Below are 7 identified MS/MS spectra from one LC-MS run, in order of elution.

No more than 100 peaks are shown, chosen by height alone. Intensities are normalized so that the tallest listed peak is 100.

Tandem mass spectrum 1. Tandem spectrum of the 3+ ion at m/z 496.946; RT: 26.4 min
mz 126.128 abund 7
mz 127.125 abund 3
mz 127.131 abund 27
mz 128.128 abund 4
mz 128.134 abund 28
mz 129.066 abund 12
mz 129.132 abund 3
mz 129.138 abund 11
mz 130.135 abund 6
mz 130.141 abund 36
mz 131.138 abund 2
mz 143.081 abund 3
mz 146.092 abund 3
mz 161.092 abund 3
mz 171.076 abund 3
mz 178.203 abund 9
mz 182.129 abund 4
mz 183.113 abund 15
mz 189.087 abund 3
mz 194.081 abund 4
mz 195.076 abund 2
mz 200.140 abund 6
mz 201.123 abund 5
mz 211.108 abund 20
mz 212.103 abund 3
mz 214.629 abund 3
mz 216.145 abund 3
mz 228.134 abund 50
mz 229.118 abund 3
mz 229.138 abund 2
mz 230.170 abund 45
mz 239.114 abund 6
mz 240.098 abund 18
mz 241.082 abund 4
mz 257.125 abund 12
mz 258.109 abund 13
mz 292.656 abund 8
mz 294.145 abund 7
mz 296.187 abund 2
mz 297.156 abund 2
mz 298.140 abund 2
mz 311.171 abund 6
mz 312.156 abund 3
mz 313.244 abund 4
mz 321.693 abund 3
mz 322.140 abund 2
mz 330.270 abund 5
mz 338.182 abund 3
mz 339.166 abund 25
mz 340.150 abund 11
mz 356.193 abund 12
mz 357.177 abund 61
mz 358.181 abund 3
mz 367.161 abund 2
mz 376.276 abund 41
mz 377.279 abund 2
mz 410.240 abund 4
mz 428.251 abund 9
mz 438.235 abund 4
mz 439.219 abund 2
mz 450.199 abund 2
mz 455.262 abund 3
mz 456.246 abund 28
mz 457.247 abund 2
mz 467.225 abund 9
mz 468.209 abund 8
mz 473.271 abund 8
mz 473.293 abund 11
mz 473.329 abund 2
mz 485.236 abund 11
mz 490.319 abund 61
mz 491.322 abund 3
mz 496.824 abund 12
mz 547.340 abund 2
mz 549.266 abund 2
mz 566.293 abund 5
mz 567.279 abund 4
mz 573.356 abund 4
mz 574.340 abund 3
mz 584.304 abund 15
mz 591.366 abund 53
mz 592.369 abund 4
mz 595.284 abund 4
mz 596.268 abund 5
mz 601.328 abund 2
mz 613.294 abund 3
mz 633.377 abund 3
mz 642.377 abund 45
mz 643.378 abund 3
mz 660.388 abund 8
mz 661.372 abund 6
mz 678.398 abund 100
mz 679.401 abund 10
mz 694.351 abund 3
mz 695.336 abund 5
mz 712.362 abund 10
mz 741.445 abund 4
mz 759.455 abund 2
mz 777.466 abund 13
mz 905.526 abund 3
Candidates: {"VQEVQQVSTNK[TMT6plex]": 0.99}
Peak labels: {"376.276": "y1", "490.319": "y2", "591.366": "y3", "296.187": "y3++", "678.398": "y4", "777.466": "y5", "905.526": "y6", "228.134": "b2", "357.177": "b3", "456.246": "b4", "584.304": "b5", "712.362": "b6", "473.293": "y2-NH3", "573.356": "y3-H2O", "574.340": "y3-NH3", "660.388": "y4-H2O", "661.372": "y4-NH3", "759.455": "y5-H2O", "211.108": "b2-NH3", "339.166": "b3-H2O", "340.150": "b3-NH3", "438.235": "b4-H2O", "439.219": "b4-NH3", "566.293": "b5-H2O", "567.279": "b5-NH3", "694.351": "b6-H2O", "695.336": "b6-NH3", "200.140": "a2", "428.251": "a4", "161.092": "internal-ST-CO", "171.076": "internal-ST-H2O", "189.087": "internal-ST", "201.123": "internal-EV-CO", "229.118": "internal-EV", "240.098": "internal-QE-H2O", "257.125": "internal-QQ", "258.109": "internal-QE", "356.193": "internal-VQQ", "455.262": "internal-VQQV", "485.236": "internal-QEVQ", "230.170": "cleaved tag", "126.128": "reporter", "127.125": "reporter", "127.131": "reporter", "128.128": "reporter", "128.134": "reporter", "129.132": "reporter", "129.138": "reporter", "130.135": "reporter", "130.141": "reporter", "131.138": "reporter", "229.138": "b2 M+1", "358.181": "b3 M+1", "377.279": "y1 M+1", "457.247": "b4 M+1", "491.322": "y2 M+1", "592.369": "y3 M+1", "679.401": "y4 M+1"}

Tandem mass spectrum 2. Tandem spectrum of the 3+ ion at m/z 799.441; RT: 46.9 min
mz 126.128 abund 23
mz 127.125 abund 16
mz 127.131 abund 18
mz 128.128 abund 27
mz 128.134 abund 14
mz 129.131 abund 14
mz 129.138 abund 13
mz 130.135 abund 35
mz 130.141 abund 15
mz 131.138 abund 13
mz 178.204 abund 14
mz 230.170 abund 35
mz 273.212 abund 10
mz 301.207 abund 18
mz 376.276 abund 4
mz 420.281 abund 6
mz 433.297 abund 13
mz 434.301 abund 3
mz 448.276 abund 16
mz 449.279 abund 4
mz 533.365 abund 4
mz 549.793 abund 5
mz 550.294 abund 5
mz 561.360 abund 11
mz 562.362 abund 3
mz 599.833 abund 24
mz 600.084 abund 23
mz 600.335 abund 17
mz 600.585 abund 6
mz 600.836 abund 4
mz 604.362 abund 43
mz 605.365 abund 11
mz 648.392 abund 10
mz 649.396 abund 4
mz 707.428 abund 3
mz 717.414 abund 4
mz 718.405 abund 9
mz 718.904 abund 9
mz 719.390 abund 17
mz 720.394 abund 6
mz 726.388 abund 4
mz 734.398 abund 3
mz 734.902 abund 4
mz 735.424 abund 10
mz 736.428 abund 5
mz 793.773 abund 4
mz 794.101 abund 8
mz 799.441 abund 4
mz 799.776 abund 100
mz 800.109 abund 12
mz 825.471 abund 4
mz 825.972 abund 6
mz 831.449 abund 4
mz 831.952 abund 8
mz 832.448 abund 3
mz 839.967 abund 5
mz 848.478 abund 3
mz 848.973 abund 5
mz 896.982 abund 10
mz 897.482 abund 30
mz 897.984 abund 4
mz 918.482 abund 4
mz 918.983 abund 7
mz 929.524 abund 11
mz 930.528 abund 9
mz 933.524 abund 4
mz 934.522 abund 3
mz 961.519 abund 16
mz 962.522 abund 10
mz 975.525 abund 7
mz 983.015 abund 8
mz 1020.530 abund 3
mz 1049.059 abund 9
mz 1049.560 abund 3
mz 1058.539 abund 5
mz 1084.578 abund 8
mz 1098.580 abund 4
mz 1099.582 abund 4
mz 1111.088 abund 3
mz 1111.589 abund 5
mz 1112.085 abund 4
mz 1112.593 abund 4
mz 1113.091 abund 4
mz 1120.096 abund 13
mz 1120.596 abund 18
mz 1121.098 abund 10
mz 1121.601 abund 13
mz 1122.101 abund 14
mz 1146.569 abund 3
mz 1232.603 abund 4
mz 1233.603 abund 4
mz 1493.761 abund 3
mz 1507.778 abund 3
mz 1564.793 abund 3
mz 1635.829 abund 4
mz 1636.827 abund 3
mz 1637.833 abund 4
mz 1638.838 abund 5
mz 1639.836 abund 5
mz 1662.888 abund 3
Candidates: {"[TMT6plex]-AFLSSPEHVNRPIN[Deamidated]GNGK[TMT6plex]": 0.90}
Peak labels: {"376.276": "y1", "433.297": "y2", "604.362": "y4", "719.390": "y5", "929.524": "y7", "718.405": "y11++", "831.449": "y13++", "918.482": "y15++", "301.207": "b1", "448.276": "b2", "561.360": "b3", "648.392": "b4", "735.424": "b5", "961.519": "b7", "1098.580": "b8", "549.793": "b8++", "734.398": "b11++", "896.982": "b14++", "717.414": "b5-H2O", "273.212": "a1", "420.281": "a2", "533.365": "a3", "707.428": "a5", "933.524": "a7", "793.773": "prec-NH3+++", "799.441": "prec+++", "230.170": "cleaved tag", "126.128": "reporter", "127.125": "reporter", "127.131": "reporter", "128.128": "reporter", "128.134": "reporter", "129.131": "reporter", "129.138": "reporter", "130.135": "reporter", "130.141": "reporter", "131.138": "reporter", "434.301": "y2 M+1", "449.279": "b2 M+1", "550.294": "b8++ M+1", "562.362": "b3 M+1", "605.365": "y4 M+1", "649.396": "b4 M+1", "718.904": "y11++ M+1", "720.394": "y5 M+1", "734.902": "b11++ M+1", "736.428": "b5 M+1", "794.101": "prec-NH3+++ M+1", "831.952": "y13++ M+1", "832.448": "y13++ M+2", "918.983": "y15++ M+1", "930.528": "y7 M+1", "934.522": "a7 M+1", "962.522": "b7 M+1", "1099.582": "b8 M+1"}

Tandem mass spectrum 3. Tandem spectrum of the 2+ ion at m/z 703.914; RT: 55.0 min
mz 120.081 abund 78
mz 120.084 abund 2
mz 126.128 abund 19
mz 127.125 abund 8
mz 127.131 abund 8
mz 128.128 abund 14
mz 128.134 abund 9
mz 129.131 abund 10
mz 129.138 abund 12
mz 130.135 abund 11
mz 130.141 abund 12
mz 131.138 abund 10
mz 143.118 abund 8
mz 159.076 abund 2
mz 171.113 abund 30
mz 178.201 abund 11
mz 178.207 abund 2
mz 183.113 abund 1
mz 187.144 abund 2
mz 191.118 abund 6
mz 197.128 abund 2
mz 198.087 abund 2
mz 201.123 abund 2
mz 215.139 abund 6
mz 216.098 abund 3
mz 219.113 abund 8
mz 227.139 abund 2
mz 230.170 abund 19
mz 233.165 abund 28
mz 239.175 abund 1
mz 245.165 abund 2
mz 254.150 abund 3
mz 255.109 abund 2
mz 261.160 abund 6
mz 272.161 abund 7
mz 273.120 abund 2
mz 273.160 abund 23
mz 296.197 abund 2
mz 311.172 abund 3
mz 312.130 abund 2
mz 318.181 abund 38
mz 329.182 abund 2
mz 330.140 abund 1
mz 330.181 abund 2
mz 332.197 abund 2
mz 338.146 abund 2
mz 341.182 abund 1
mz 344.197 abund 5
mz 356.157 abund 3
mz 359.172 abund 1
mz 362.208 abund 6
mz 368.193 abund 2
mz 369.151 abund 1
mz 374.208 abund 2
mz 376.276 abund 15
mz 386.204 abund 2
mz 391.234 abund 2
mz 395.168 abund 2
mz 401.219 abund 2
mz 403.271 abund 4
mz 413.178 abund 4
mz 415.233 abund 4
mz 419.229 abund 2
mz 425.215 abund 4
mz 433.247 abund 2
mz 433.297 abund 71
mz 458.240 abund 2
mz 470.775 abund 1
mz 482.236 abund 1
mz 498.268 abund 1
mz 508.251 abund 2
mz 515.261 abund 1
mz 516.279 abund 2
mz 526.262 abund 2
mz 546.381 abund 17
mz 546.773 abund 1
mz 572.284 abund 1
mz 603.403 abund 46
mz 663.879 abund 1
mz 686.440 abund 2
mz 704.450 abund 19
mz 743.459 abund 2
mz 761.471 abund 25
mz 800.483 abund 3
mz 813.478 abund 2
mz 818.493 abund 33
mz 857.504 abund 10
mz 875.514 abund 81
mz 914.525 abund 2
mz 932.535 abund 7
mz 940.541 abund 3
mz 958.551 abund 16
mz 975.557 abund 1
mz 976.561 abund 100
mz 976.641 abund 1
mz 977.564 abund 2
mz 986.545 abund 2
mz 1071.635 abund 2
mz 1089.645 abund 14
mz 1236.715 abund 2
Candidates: {"VAFITGGGTGLGK[TMT6plex]": 0.99}
Peak labels: {"376.276": "y1", "433.297": "y2", "546.381": "y3", "603.403": "y4", "761.471": "y6", "818.493": "y7", "875.514": "y8", "976.561": "y9", "1089.645": "y10", "1236.715": "y11", "171.113": "b2", "318.181": "b3", "686.440": "y5-H2O", "743.459": "y6-H2O", "800.483": "y7-H2O", "857.504": "y8-H2O", "958.551": "y9-H2O", "1071.635": "y10-H2O", "143.118": "a2", "159.076": "internal-TG", "187.144": "internal-IT-CO", "191.118": "internal-AF-CO", "197.128": "internal-IT-H2O", "198.087": "internal-TGG-H2O", "215.139": "internal-IT", "216.098": "internal-TGG", "219.113": "internal-AF", "233.165": "internal-FI-CO", "254.150": "internal-ITG-H2O", "261.160": "internal-FI", "272.161": "internal-ITG", "273.120": "internal-TGGG", "329.182": "internal-ITGG", "332.197": "internal-AFI", "344.197": "internal-FIT-H2O", "362.208": "internal-FIT", "419.229": "internal-FITG", "433.247": "internal-AFIT", "120.081": "immonium F", "230.170": "cleaved tag", "126.128": "reporter", "127.125": "reporter", "127.131": "reporter", "128.128": "reporter", "128.134": "reporter", "129.131": "reporter", "129.138": "reporter", "130.135": "reporter", "130.141": "reporter", "131.138": "reporter", "977.564": "y9 M+1"}

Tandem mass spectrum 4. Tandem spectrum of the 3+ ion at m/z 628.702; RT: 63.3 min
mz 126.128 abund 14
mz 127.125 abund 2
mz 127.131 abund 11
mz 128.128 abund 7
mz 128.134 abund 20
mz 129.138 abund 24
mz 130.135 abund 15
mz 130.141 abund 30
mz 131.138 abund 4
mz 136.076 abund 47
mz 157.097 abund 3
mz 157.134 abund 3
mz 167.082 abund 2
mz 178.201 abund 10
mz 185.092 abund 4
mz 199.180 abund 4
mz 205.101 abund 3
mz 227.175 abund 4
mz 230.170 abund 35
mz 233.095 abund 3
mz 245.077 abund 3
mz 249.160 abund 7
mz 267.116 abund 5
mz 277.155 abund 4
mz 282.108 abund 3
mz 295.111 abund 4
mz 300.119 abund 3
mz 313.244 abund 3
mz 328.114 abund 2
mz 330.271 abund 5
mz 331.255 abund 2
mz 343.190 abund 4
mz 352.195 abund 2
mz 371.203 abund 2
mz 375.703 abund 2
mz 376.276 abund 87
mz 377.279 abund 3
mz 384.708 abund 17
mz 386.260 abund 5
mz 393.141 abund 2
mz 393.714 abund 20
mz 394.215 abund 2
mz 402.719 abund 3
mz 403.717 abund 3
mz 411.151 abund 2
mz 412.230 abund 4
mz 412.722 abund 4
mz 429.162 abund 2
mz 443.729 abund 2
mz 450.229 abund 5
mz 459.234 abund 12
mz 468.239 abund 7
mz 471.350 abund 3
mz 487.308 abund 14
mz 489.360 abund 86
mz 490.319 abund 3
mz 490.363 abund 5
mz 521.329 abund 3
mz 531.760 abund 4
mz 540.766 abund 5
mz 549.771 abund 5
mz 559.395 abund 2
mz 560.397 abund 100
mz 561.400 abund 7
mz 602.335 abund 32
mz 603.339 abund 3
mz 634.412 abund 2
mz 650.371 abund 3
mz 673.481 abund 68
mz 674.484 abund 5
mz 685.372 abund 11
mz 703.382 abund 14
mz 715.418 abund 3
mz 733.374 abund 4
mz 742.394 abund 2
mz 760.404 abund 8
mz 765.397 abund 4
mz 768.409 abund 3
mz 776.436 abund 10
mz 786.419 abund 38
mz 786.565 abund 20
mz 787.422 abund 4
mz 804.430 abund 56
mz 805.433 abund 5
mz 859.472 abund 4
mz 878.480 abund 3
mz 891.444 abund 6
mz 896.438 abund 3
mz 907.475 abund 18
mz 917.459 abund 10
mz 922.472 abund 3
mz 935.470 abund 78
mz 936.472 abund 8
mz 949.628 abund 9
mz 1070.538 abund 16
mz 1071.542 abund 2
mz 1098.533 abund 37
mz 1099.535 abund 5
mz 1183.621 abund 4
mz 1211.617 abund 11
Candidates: {"K[TMT6plex]EDTTMYLLALK[TMT6plex]": 0.98}
Peak labels: {"376.276": "y1", "489.360": "y2", "560.397": "y3", "673.481": "y4", "786.565": "y5", "949.628": "y6", "487.308": "b2", "602.335": "b3", "703.382": "b4", "352.195": "b4++", "804.430": "b5", "402.719": "b5++", "935.470": "b6", "468.239": "b6++", "1098.533": "b7", "549.771": "b7++", "1211.617": "b8", "471.350": "y2-H2O", "685.372": "b4-H2O", "343.190": "b4-H2O++", "786.419": "b5-H2O", "393.714": "b5-H2O++", "917.459": "b6-H2O", "459.234": "b6-H2O++", "540.766": "b7-H2O++", "330.271": "a1", "776.436": "a5", "907.475": "a6", "1070.538": "a7", "1183.621": "a8", "199.180": "internal-LL-CO", "205.101": "internal-TM-CO", "227.175": "internal-LL", "233.095": "internal-TM", "245.077": "internal-ED", "249.160": "internal-YL-CO", "267.116": "internal-MY-CO", "277.155": "internal-YL", "295.111": "internal-MY", "136.076": "immonium Y", "230.170": "cleaved tag", "126.128": "reporter", "127.125": "reporter", "127.131": "reporter", "128.128": "reporter", "128.134": "reporter", "129.138": "reporter", "130.135": "reporter", "130.141": "reporter", "131.138": "reporter", "377.279": "y1 M+1", "394.215": "b5-H2O++ M+1", "490.363": "y2 M+1", "561.400": "y3 M+1", "603.339": "b3 M+1", "674.484": "y4 M+1", "787.422": "b5-H2O M+1", "805.433": "b5 M+1", "936.472": "b6 M+1", "1071.542": "a7 M+1", "1099.535": "b7 M+1"}

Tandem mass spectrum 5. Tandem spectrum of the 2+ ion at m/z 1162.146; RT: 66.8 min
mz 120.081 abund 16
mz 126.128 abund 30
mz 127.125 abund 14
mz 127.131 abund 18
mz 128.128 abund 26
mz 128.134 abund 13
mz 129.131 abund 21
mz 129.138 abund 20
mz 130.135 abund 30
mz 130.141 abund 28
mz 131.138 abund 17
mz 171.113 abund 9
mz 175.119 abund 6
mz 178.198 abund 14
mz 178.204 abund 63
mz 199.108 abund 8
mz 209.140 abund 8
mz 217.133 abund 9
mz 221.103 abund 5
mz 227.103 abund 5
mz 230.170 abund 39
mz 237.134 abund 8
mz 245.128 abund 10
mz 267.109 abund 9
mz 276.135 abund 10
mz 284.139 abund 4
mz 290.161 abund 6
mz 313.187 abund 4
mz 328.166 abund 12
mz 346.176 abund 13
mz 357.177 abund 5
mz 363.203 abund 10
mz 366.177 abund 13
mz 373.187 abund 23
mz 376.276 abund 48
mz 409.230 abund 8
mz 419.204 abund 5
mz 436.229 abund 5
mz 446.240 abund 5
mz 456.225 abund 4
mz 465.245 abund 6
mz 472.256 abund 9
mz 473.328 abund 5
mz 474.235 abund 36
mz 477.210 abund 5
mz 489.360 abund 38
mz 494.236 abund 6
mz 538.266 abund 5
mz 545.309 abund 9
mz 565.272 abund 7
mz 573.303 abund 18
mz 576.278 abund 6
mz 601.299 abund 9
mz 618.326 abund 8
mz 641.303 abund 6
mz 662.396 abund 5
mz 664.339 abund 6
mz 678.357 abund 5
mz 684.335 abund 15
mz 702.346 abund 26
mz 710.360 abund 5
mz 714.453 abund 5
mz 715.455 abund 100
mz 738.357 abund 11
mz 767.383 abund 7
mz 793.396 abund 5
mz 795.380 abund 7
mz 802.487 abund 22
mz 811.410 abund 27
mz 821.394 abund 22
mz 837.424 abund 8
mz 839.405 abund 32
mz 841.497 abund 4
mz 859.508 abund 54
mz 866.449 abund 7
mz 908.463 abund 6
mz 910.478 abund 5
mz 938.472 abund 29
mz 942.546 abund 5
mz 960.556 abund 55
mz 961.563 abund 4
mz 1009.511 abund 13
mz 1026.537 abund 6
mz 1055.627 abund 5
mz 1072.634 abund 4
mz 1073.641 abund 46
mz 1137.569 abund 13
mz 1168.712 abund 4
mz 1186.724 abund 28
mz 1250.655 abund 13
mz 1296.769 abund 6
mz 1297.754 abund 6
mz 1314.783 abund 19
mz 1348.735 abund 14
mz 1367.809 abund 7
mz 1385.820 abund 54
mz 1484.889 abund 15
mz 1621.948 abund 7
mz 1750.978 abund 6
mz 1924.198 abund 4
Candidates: {"TPFQVEHVAQLLTGSPELK[TMT6plex]": 0.99}
Peak labels: {"376.276": "y1", "489.360": "y2", "715.455": "y4", "802.487": "y5", "859.508": "y6", "960.556": "y7", "1073.641": "y8", "1186.724": "y9", "1314.783": "y10", "1385.820": "y11", "1484.889": "y12", "1621.948": "y13", "1750.978": "y14", "199.108": "b2", "346.176": "b3", "474.235": "b4", "573.303": "b5", "702.346": "b6", "839.405": "b7", "938.472": "b8", "1009.511": "b9", "1137.569": "b10", "1250.655": "b11", "841.497": "y6-H2O", "942.546": "y7-H2O", "1055.627": "y8-H2O", "1168.712": "y9-H2O", "1296.769": "y10-H2O", "1297.754": "y10-NH3", "1367.809": "y11-H2O", "328.166": "b3-H2O", "456.225": "b4-H2O", "684.335": "b6-H2O", "821.394": "b7-H2O", "171.113": "a2", "446.240": "a4", "545.309": "a5", "811.410": "a7", "910.478": "a8", "209.140": "internal-HV-CO", "217.133": "internal-PF-CO", "227.103": "internal-PE", "237.134": "internal-HV", "245.128": "internal-PF", "267.109": "internal-EH", "276.135": "internal-FQ", "313.187": "internal-AQL", "357.177": "internal-QVE", "366.177": "internal-VEH", "373.187": "internal-PFQ", "436.229": "internal-HVAQ", "465.245": "internal-VEHV", "472.256": "internal-PFQV", "494.236": "internal-QVEH", "601.299": "internal-PFQVE", "738.357": "internal-PFQVEH", "120.081": "immonium F", "230.170": "cleaved tag", "126.128": "reporter", "127.125": "reporter", "127.131": "reporter", "128.128": "reporter", "128.134": "reporter", "129.131": "reporter", "129.138": "reporter", "130.135": "reporter", "130.141": "reporter", "131.138": "reporter", "961.563": "y7 M+1"}

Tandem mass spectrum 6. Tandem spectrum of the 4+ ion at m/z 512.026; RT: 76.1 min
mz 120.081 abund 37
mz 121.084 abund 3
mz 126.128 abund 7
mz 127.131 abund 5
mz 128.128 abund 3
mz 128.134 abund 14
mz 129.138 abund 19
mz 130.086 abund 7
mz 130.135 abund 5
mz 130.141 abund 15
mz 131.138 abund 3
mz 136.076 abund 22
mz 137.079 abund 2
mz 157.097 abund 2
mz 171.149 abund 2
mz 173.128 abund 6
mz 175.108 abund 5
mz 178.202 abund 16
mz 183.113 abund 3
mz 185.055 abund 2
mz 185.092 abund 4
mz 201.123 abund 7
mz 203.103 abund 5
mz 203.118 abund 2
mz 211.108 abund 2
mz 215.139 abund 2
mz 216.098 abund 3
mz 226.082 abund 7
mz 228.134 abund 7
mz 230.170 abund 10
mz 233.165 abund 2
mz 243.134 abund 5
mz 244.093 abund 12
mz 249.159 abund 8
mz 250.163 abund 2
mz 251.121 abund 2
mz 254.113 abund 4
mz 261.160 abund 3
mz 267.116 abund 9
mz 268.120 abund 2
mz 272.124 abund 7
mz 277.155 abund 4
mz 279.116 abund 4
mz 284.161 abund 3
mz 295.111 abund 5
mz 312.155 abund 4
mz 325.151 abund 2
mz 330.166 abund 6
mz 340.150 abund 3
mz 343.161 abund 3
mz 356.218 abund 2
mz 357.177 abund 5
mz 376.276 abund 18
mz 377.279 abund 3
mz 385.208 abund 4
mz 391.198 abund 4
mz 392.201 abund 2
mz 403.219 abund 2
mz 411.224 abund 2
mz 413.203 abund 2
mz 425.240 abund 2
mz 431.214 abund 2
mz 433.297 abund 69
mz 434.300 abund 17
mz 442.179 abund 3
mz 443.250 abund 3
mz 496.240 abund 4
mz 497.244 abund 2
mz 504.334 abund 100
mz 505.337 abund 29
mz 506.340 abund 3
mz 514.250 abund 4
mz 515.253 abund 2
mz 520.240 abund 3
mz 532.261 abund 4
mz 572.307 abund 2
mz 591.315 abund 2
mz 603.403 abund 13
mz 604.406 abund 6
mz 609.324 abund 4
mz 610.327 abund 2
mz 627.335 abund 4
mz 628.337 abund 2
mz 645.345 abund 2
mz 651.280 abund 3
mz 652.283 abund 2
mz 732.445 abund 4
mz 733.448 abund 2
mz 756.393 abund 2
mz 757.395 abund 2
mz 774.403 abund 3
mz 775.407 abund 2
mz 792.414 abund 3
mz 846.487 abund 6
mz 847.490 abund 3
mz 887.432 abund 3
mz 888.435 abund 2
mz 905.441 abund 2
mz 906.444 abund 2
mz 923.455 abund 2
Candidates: {"TTSLELFMYLNEVAGK[TMT6plex]": 0.99}
Peak labels: {"376.276": "y1", "433.297": "y2", "504.334": "y3", "603.403": "y4", "732.445": "y5", "846.487": "y6", "203.103": "b2", "403.219": "b4", "532.261": "b5", "645.345": "b6", "792.414": "b7", "923.455": "b8", "185.092": "b2-H2O", "272.124": "b3-H2O", "385.208": "b4-H2O", "514.250": "b5-H2O", "774.403": "b7-H2O", "905.441": "b8-H2O", "175.108": "a2", "173.128": "internal-SL-CO", "183.113": "internal-SL-H2O", "201.123": "internal-SL", "215.139": "internal-LE-CO", "216.098": "internal-NE-CO", "226.082": "internal-NE-H2O", "228.134": "internal-LN", "233.165": "internal-LF-CO", "243.134": "internal-LE", "244.093": "internal-NE", "249.159": "internal-YL-CO", "251.121": "internal-FM-CO", "261.160": "internal-LF", "267.116": "internal-MY-CO", "277.155": "internal-YL", "279.116": "internal-FM", "295.111": "internal-MY", "312.155": "internal-SLE-H2O", "325.151": "internal-NEV-H2O", "330.166": "internal-SLE", "343.161": "internal-NEV", "356.218": "internal-LEL", "357.177": "internal-LNE", "391.198": "internal-YLN", "392.201": "internal-LFM", "431.214": "internal-TSLE", "442.179": "internal-FMY", "443.250": "internal-SLEL", "520.240": "internal-YLNE", "120.081": "immonium F", "136.076": "immonium Y", "230.170": "cleaved tag", "126.128": "reporter", "127.131": "reporter", "128.128": "reporter", "128.134": "reporter", "129.138": "reporter", "130.135": "reporter", "130.141": "reporter", "131.138": "reporter", "121.084": "immonium F M+1", "137.079": "immonium Y M+1", "250.163": "internal-YL-CO M+1", "268.120": "internal-MY-CO M+1", "377.279": "y1 M+1", "434.300": "y2 M+1", "505.337": "y3 M+1", "506.340": "y3 M+2", "515.253": "b5-H2O M+1", "604.406": "y4 M+1", "733.448": "y5 M+1", "775.407": "b7-H2O M+1", "847.490": "y6 M+1", "906.444": "b8-H2O M+1"}

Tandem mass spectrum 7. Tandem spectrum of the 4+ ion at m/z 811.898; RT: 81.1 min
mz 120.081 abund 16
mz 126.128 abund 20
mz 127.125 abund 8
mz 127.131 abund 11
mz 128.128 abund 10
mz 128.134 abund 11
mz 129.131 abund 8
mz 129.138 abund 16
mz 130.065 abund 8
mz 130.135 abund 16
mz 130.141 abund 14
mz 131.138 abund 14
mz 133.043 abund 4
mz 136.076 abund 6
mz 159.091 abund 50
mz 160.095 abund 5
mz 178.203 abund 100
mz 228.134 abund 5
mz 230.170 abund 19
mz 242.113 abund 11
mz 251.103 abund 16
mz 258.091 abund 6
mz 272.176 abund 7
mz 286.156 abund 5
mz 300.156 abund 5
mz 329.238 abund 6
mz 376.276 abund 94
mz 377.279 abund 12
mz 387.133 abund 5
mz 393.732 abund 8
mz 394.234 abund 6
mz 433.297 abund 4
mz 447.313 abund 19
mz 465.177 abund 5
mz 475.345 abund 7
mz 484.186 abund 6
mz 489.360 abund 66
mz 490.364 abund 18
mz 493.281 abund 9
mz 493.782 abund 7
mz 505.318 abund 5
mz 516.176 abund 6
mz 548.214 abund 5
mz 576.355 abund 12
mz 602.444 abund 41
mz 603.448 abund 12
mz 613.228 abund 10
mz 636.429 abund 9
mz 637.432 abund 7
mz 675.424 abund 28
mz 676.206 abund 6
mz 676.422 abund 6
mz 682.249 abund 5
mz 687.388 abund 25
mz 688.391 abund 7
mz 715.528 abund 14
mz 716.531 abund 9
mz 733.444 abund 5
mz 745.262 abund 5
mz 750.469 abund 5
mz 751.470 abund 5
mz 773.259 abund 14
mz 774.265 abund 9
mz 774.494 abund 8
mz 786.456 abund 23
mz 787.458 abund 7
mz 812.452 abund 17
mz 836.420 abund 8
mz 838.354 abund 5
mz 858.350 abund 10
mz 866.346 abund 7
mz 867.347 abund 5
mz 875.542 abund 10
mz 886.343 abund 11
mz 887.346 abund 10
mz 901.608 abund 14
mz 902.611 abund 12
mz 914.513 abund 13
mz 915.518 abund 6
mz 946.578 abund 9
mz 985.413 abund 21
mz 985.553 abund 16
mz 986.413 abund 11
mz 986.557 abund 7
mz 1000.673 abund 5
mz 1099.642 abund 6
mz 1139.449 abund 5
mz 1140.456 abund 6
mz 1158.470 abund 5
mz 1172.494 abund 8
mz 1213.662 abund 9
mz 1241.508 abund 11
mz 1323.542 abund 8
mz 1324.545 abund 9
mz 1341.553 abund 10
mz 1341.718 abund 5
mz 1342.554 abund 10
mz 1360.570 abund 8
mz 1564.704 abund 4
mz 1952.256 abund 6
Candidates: {"DYWTYHGSFTTPPC[Carbamidomethyl]EEC[Carbamidomethyl]IVWLLLK[TMT6plex]": 0.90}
Peak labels: {"376.276": "y1", "489.360": "y2", "602.444": "y3", "715.528": "y4", "901.608": "y5", "1000.673": "y6", "465.177": "b3", "866.346": "b6", "1172.494": "b19++", "548.214": "b4-H2O", "1139.449": "b9-H2O", "1341.553": "b11-H2O", "251.103": "a2", "838.354": "a6", "300.156": "internal-TTP", "387.133": "internal-PC[Carbamidomethyl]E", "484.186": "internal-PPC[Carbamidomethyl]E", "516.176": "internal-PC[Carbamidomethyl]EE", "613.228": "internal-PPC[Carbamidomethyl]EE", "676.206": "internal-PC[Carbamidomethyl]EEC[Carbamidomethyl]", "773.259": "internal-PPC[Carbamidomethyl]EEC[Carbamidomethyl]", "120.081": "immonium F", "133.043": "immonium C(cam)", "136.076": "immonium Y", "159.091": "immonium W", "230.170": "cleaved tag", "126.128": "reporter", "127.125": "reporter", "127.131": "reporter", "128.128": "reporter", "128.134": "reporter", "129.131": "reporter", "129.138": "reporter", "130.135": "reporter", "130.141": "reporter", "131.138": "reporter", "160.095": "immonium W M+1", "377.279": "y1 M+1", "490.364": "y2 M+1", "603.448": "y3 M+1", "716.531": "y4 M+1", "774.265": "internal-PPC[Carbamidomethyl]EEC[Carbamidomethyl] M+1", "867.347": "b6 M+1", "902.611": "y5 M+1", "1140.456": "b9-H2O M+1", "1342.554": "b11-H2O M+1"}

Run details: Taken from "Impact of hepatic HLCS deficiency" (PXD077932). The sample was taken from Mus musculus. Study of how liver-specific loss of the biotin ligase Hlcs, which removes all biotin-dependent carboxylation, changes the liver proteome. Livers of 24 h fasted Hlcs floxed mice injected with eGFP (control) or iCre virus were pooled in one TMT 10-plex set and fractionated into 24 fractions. Conditions of this sample: run type: fraction series; material: liver; genotype: Hlcs floxed; time: 24 h fasted; tmt mix: eGFP-injected control and iCre-injected Hlcs liver knockout; fraction: 8. Protein cleavage by trypsin. Mass spectrometer: Orbitrap Fusion Lumos. Fragmentation method: HCD.